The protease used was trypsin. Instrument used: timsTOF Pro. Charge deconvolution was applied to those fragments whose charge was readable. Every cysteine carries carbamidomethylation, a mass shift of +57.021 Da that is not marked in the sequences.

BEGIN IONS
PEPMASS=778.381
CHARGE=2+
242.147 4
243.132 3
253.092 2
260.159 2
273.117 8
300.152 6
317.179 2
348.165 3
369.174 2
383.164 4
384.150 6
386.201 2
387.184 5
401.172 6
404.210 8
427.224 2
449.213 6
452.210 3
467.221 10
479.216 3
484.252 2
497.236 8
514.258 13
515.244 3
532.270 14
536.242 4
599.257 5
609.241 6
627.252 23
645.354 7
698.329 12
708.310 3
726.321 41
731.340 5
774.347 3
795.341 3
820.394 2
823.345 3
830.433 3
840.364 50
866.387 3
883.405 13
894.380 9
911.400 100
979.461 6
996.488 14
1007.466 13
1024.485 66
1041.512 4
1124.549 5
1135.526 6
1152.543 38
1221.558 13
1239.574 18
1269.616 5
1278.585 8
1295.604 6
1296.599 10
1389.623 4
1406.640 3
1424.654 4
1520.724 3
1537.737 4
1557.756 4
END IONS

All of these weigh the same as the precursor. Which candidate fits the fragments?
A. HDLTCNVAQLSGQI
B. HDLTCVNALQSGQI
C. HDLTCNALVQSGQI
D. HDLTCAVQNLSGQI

Candidate B. b and y ions matched to peaks: 13 for A, 17 for B, 12 for C and 10 for D.

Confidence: 99%
Peaks accounted for: {"b(8)": 911.40, "b(9)": 1024.49, "b(7)": 840.36, "b(6)": 726.32, "b(10)": 1152.54, "b(5)": 627.25, "b(11)": 1239.57, "y(5)": 532.27, "a(9)": 996.49, "b(11)-H2O": 1221.56, "y(5)-H2O": 514.26, "a(8)": 883.41, "b(9)-NH3": 1007.47, "a(6)": 698.33, "b(12)": 1296.60, "b(4)": 467.22, "b(8)-NH3": 894.38, "b(12)-H2O": 1278.59, "internal QSG": 273.12, "y(4)": 404.21, "y(6)": 645.35, "y(3)-NH3": 300.15, "b(5)-H2O": 609.24, "b(4)-H2O": 449.21, "y(4)-NH3": 387.18, "a(10)": 1124.55, "a(5)": 599.26, "b(13)": 1424.65, "y(2)-H2O": 242.15, "y(2)-NH3": 243.13, "y(5)-NH3": 515.24, "b(6)-H2O": 708.31, "y(8)": 830.43, "b(3)-H2O": 348.17, "b(13)-H2O": 1406.64, "b(2)": 253.09, "y(3)": 317.18, "y(4)-H2O": 386.20, "y(2)": 260.16}